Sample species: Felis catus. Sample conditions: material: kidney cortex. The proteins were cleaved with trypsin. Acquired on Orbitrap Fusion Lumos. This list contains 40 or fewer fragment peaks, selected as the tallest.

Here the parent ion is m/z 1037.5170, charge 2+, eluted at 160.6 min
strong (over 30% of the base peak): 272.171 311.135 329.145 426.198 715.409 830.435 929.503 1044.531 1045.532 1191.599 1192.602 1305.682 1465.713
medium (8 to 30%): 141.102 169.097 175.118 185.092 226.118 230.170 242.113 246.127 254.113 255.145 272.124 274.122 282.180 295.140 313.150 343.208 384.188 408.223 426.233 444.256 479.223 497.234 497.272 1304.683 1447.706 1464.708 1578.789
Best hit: (+42.01)-AASGPALC(+57.02)LFDVDGTLTAPR (99%)
Elemental formula: C90H144N24O30S
Error: -0.3 ppm
Matched intensity: 82%
Backbone bonds with an ion: 16 of 19
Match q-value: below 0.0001
Protein: Phosphomannomutase (PMM2, A0ABI7WPV6)
Measured neutral mass: 2073.019 Da
Fragment ions: 175.12 (y1) | 272.17 (y2) | 343.21 (y3) | 444.26 (y4) | 715.41 (y7) | 830.44 (y8) | 929.50 (y9) | 1044.53 (y10) | 1191.60 (y11) | 1304.68 (y12) | 1464.71 (y13) | 185.09 (b2) | 272.12 (b3) | 329.15 (b4) | 426.20 (b5) | 497.23 (b6) | 255.15 (y2-NH3) | 254.11 (b3-H2O) | 311.14 (b4-H2O) | 479.22 (b6-H2O) | 141.10 (internal-PA-CO) | 169.10 (internal-PA) | 226.12 (internal-GPA) | 242.11 (internal-SGP) | 246.13 (internal-LC(+57.02)-CO) | 274.12 (internal-LC(+57.02)) | 282.18 (internal-PAL) | 313.15 (internal-ASGP) | 1045.53 (y10 isotope) | 1192.60 (y11 isotope)